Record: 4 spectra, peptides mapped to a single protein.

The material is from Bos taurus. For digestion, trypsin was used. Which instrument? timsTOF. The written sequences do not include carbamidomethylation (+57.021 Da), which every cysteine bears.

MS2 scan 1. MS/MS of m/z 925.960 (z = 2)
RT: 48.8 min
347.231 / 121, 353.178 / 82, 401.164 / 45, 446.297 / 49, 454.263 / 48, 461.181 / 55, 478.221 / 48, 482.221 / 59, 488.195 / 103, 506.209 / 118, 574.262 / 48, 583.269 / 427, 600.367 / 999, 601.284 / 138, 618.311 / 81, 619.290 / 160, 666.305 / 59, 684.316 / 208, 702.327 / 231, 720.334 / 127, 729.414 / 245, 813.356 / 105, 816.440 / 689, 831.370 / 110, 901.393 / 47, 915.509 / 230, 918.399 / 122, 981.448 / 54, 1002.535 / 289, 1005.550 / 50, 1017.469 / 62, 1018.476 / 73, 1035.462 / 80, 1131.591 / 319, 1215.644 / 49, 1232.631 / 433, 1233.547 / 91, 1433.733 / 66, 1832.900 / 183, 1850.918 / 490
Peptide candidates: {"TSTESLTESVSEPGVTVK": "almost certain, 99%"}
Fragment ions:
| m/z | ion |
|---|---|
| 347.231 | y3+ |
| 401.164 | b4-H2O+ |
| 446.297 | y4+ |
| 454.263 | PGVTV internal |
| 488.195 | b5-H2O+ |
| 506.209 | b5+ |
| 600.367 | y6+ |
| 601.284 | b6-H2O+ |
| 619.290 | b6+ |
| 702.327 | b7-H2O+ |
| 720.334 | b7+ |
| 729.414 | y7+ |
| 816.440 | y8+ |
| 831.370 | b8-H2O+ |
| 915.509 | y9+ |
| 918.399 | b9-H2O+ |
| 1002.535 | y10+ |
| 1017.469 | b10-H2O+ |
| 1018.476 | b10-H2O+ isotope |
| 1131.591 | y11+ |
| 1232.631 | y12+ |
| 1233.547 | b12-H2O+ |
| 1850.918 | prec+ |

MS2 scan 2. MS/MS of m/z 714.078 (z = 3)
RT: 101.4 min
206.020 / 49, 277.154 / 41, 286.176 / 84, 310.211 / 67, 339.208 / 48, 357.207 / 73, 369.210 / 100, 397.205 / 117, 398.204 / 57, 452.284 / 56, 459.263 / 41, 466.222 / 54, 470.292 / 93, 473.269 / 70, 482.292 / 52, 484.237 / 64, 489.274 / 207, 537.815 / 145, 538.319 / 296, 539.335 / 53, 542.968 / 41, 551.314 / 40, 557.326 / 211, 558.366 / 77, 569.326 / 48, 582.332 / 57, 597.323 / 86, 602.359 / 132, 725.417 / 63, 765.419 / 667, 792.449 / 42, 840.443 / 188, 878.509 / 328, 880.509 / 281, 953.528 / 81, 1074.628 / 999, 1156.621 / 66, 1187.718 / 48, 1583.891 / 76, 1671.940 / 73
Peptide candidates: {"SVVALSPADLLPVLYLSLNR": "almost certain, 99%"}
Fragment ions:
| m/z | ion |
|---|---|
| 277.154 | LY internal |
| 286.176 | b3+ |
| 310.211 | LPV internal |
| 339.208 | b4-H2O+ |
| 357.207 | b4+ |
| 369.210 | ALSP internal |
| 397.205 | PADL internal |
| 452.284 | b5-H2O+ |
| 470.292 | b5+ |
| 489.274 | y4+ |
| 537.815 | y9++ |
| 557.326 | b6+ |
| 602.359 | y5+ |
| 725.417 | b8+ |
| 765.419 | y6+ |
| 792.449 | y14++ |
| 840.443 | b9+ |
| 878.509 | y7+ |
| 953.528 | b10+ |
| 1074.628 | y9+ |
| 1187.718 | y10+ |
| 1583.891 | y14+ |

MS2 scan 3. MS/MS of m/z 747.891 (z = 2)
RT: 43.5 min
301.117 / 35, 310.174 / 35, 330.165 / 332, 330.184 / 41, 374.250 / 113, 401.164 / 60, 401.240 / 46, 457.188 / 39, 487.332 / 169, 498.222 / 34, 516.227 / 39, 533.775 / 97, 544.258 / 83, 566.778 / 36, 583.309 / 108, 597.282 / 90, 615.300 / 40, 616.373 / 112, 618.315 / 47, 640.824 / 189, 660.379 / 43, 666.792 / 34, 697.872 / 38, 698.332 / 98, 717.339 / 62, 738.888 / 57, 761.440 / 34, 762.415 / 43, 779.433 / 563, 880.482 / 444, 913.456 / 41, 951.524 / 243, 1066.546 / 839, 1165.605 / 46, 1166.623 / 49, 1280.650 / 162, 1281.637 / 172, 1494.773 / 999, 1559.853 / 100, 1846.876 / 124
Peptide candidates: {"TLDVDATYEIAKR": "almost certain, 99%"}
Fragment ions:
| m/z | ion |
|---|---|
| 330.165 | b3+ |
| 374.250 | y3+ |
| 401.164 | DVDA internal |
| 487.332 | y4+ |
| 533.775 | y9++ |
| 544.258 | b5+ |
| 583.309 | y10++ |
| 597.282 | b6-H2O+ |
| 615.300 | b6+ |
| 616.373 | y5+ |
| 640.824 | y11++ |
| 698.332 | b7-H2O+ |
| 738.888 | prec-H2O++ |
| 762.415 | y6-NH3+ |
| 779.433 | y6+ |
| 880.482 | y7+ |
| 951.524 | y8+ |
| 1066.546 | y9+ |
| 1165.605 | y10+ |
| 1280.650 | y11+ |
| 1494.773 | prec+ |

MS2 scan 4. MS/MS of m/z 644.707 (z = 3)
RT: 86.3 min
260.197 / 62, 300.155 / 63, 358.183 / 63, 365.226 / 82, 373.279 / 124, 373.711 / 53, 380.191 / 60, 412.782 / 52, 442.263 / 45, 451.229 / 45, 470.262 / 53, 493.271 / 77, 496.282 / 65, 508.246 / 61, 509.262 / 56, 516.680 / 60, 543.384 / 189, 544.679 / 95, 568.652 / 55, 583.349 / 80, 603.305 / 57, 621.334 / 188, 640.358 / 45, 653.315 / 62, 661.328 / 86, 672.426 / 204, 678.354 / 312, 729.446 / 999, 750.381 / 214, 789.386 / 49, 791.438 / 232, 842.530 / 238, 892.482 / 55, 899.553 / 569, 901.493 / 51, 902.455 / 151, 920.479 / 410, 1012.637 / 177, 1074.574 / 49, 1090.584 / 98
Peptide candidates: {"LGPPQQGLELGIGEGILLK": "almost certain, 99%"}
Fragment ions:
| m/z | ion |
|---|---|
| 260.197 | y2+ |
| 300.155 | GLE internal |
| 365.226 | y7++ |
| 373.279 | y3+ |
| 380.191 | GPPQ internal |
| 451.229 | PPQQ internal |
| 493.271 | b5+ |
| 508.246 | PPQQG internal |
| 543.384 | y5+ |
| 621.334 | b6+ |
| 661.328 | b7-NH3+ |
| 672.426 | y6+ |
| 678.354 | b7+ |
| 729.446 | y7+ |
| 791.438 | b8+ |
| 842.530 | y8+ |
| 892.482 | a9+ |
| 899.553 | y9+ |
| 920.479 | b9+ |
| 1012.637 | y10+ |
| 1090.584 | b11+ |

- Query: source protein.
  DNA ligase (LIG1, A0A3S5ZPU0).

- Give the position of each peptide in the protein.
  TSTESLTESVSEPGVTVK (342-359), SVVALSPADLLPVLYLSLNR (467-486), LGPPQQGLELGIGEGILLK (487-505), TLDVDATYEIAKR (875-887).

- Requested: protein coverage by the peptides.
  Sequence coverage is 7% (70 of 1068 residues).